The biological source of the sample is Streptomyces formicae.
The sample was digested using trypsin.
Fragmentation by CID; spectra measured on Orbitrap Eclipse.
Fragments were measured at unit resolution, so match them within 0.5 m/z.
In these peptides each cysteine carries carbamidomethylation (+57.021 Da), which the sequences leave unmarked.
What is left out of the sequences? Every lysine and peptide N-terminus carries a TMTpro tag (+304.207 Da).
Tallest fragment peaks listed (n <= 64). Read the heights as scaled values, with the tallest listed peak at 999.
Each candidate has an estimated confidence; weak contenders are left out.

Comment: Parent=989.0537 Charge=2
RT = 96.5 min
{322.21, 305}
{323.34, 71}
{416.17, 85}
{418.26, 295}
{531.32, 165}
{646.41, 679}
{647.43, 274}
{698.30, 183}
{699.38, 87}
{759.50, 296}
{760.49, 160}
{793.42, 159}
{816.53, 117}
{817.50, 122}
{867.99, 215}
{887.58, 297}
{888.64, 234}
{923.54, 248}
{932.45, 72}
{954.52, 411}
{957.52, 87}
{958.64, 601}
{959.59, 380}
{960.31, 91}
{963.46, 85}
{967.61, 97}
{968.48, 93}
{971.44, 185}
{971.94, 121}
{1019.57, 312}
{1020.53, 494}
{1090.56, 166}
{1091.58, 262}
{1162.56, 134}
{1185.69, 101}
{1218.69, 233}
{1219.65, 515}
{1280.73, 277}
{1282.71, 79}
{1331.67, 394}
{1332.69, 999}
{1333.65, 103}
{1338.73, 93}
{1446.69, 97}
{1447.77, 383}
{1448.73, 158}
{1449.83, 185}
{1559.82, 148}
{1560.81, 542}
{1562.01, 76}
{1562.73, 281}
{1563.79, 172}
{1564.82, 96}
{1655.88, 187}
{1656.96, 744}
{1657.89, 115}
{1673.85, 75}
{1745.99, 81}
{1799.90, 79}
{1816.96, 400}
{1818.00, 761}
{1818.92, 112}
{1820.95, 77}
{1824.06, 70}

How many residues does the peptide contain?
Residue count: 16.

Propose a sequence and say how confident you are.
1. LLDLGAAPEAATLDFR (near certain)

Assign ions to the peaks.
[(322.21, "y2"), (418.26, "b1"), (531.32, "b2"), (646.41, "b3"), (647.43, "b3 M+1"), (759.50, "b4"), (760.49, "b4 M+1"), (793.42, "y7"), (816.53, "b5"), (887.58, "b6"), (958.64, "b7"), (959.59, "b7 M+1"), (1019.57, "y9"), (1090.56, "y10"), (1218.69, "y12"), (1331.67, "y13"), (1446.69, "y14"), (1559.82, "y15"), (1655.88, "b14")]

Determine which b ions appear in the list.
b1, b2, b3, b4, b5, b6, b7 and b14.

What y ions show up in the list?
y2, y7, y9, y10, y12, y13, y14 and y15.

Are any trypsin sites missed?
None were missed.

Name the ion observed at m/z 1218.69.
The signal at m/z 1218.69 is annotated y12: the last 12 residues (GAAPEAATLDFR), charge 1+.